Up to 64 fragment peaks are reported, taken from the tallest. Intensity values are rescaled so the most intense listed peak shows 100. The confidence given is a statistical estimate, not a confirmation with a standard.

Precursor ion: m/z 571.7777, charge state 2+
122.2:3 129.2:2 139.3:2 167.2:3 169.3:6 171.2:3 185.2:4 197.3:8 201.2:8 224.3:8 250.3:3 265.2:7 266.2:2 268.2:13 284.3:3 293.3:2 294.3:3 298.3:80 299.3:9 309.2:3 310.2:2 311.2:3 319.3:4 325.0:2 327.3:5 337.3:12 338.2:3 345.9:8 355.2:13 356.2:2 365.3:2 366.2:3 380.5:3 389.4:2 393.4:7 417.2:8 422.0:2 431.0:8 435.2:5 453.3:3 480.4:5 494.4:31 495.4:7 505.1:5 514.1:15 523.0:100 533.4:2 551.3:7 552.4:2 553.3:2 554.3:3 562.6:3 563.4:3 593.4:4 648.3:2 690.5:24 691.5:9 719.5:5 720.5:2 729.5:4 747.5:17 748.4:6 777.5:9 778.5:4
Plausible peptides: no confident match
Observed mass: 1141.541 Da

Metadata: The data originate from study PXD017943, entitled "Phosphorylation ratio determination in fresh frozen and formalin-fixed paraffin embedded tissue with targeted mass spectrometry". Organism(s): Homo sapiens. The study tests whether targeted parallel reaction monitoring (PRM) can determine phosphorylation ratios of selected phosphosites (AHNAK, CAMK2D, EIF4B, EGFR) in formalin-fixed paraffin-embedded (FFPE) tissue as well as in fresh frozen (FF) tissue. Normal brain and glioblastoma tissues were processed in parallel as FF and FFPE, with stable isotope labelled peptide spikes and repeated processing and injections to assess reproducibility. Sample conditions: material: formalin-fixed paraffin-embedded brain tissue; clinical group: normal brain. Measured on Orbitrap Fusion Lumos. MS2 resolution: low (0.5 m/z tolerance).